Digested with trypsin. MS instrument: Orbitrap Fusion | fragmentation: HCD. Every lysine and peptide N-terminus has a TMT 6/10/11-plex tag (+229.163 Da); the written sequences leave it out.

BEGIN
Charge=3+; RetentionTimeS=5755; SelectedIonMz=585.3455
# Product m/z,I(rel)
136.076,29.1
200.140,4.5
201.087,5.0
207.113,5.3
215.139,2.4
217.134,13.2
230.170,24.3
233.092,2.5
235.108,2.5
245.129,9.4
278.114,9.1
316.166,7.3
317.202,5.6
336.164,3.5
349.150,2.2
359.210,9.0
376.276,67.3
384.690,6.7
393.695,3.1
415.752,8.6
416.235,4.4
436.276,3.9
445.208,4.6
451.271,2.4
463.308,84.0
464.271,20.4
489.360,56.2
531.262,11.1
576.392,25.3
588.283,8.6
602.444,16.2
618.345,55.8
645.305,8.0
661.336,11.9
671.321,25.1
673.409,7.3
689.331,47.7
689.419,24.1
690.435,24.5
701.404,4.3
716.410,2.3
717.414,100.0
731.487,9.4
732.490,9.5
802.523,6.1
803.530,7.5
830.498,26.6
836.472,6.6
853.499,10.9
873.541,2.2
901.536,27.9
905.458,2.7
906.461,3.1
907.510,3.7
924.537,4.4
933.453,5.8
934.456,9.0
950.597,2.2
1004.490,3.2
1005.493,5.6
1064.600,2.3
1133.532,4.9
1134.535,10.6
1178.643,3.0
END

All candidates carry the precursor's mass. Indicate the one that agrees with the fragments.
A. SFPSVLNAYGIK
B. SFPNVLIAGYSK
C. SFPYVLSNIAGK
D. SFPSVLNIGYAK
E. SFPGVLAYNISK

Pick E, SFPGVLAYNISK. Looking at matched b and y ions, we get 4 for A, 4 for B, 3 for C, 3 for D and 14 for E.

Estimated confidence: 99%
Ions assigned:
376.276  y1 +K
463.308  y2 +S
576.392  y3 +I
690.435  y4 +N
853.499  y5 +Y
924.537  y6 +A
317.202  b1 +S
464.271  b2 +F
618.345  b4 +PG
717.414  b5 +V
830.498  b6 +L
901.536  b7 +A
1064.600  b8 +Y
1178.643  b9 +N
673.409  y4-NH3
836.472  y5-NH3
907.510  y6-NH3
436.276  a2
689.419  a5
873.541  a7
207.113  int AY-CO
217.134  int FP-CO
235.108  int AY
245.129  int FP
278.114  int YN
349.150  int AYN
136.076  imm. Y
230.170  intact tag